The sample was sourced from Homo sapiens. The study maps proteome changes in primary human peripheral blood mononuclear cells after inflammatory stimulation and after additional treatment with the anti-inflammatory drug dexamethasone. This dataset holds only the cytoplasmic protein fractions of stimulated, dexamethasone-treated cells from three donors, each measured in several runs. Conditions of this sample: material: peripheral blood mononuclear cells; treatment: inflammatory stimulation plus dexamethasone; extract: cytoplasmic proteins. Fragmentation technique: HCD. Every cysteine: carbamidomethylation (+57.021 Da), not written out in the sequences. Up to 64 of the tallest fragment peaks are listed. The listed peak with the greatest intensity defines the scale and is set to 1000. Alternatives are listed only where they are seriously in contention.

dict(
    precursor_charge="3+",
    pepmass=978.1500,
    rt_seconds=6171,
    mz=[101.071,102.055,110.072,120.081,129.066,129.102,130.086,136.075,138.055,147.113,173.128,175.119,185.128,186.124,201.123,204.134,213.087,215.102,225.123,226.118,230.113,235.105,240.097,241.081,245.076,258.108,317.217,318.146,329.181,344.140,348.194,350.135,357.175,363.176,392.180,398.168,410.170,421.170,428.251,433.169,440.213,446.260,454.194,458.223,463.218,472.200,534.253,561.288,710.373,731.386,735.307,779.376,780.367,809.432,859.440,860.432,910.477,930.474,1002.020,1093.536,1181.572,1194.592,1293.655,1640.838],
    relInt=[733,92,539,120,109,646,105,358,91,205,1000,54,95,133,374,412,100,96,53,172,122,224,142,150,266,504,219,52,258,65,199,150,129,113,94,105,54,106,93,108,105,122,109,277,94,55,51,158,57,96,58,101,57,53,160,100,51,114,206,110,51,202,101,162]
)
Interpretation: SLQEVDEQ[Deamidated]PQHPLHVTYAGAAVDELGK (confidence 70%); alternatively SLQEVDEQPQHPLHVTYAGAAVDELGK selected as M+1 (confidence 25%)
Protein's organism: Homo sapiens; Measured neutral mass: 2931.428 Da
Fragment matches, assuming the first: 101.071 (imm. Q); 102.055 (imm. E); 110.072 (imm. H); 129.066 (AG internal); 129.102 (y1-H2O); 130.086 (y1-NH3); 136.075 (imm. Y); 147.113 (y1); 173.128 (a2); 186.124 (y2-H2O); 201.123 (b2); 204.134 (y2); 215.102 (VD internal); 226.118 (PQ internal); 230.113 (QE-CO internal); 235.105 (YA internal); 240.097 (QE-H2O internal); 245.076 (DE internal); 258.108 (QE internal); 317.217 (y3); 329.181 (b3); 357.175 (QEV internal); 363.176 (PQH internal); 428.251 (y4-H2O); 440.213 (b4-H2O); 446.260 (y4); 458.223 (b4); 472.200 (QEVD internal); 561.288 (y5); 710.373 (PQHPLH internal); 731.386 (y7); 859.440 (y9); 930.474 (y10); 1002.020 (y19²⁺); 1093.536 (y11); 1194.592 (y12); 1293.655 (y13); 1640.838 (y16)